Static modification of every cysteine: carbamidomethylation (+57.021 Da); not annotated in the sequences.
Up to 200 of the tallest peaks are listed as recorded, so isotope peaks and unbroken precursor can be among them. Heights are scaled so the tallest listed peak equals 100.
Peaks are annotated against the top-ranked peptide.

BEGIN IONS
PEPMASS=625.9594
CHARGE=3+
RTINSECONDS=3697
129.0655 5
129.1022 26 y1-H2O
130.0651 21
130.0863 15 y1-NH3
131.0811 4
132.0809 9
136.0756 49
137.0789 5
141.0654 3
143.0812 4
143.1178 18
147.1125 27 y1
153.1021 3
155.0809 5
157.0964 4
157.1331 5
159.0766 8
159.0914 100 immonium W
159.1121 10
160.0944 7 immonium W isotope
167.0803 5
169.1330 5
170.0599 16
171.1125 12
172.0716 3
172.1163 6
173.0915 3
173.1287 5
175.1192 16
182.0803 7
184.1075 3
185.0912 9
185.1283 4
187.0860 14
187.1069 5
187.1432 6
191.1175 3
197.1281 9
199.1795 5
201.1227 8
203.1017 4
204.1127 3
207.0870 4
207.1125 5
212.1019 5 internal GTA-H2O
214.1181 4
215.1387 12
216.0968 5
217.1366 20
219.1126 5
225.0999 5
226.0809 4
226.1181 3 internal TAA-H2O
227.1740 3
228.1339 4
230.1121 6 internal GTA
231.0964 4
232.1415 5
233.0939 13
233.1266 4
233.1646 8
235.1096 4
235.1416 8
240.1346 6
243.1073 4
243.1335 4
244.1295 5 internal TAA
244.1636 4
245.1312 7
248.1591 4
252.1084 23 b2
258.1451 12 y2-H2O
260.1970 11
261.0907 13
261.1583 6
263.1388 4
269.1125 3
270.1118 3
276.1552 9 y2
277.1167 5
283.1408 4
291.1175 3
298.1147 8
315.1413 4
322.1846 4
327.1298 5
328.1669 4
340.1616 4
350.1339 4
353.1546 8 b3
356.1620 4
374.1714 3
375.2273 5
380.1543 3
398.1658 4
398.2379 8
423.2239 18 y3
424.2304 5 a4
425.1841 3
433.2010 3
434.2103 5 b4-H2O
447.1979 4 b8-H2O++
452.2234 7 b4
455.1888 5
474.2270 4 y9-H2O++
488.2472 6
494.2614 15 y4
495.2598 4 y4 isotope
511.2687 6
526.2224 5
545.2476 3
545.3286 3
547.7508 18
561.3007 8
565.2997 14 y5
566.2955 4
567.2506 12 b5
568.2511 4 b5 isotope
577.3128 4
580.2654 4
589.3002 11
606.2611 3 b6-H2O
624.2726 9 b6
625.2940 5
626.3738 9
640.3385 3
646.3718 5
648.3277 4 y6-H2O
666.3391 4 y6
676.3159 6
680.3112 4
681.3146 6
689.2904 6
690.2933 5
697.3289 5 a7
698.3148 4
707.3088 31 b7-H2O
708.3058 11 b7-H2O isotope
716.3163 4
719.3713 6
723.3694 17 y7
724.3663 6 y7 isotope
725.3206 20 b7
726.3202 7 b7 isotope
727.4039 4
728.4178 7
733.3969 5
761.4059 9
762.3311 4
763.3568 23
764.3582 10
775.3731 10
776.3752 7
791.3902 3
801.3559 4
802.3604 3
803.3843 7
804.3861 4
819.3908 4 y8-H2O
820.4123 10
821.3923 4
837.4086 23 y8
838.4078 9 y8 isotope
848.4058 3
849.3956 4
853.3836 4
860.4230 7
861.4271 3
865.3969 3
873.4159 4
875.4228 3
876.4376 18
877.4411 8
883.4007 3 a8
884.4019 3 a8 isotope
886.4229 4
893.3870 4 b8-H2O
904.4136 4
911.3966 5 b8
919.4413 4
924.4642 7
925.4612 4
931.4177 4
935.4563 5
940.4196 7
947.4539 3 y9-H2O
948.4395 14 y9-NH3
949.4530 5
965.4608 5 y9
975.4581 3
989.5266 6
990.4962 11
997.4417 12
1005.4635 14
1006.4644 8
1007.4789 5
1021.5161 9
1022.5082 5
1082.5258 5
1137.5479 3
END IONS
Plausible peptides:
#1 HNTVDGTWQNGTAAFEK	99%
Mods: none | Formula: C81H118N24O28 | Matched intensity: 34% | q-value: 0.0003 | Precursor neutral mass: 1874.856 Da | Order not shown by the fragments: H1-N2

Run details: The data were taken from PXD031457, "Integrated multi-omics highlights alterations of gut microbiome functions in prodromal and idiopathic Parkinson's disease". Experimental condition: organism: human gut metagenome; material: feces. Protease for the digest: trypsin. Instrument for these spectra: Q Exactive HF.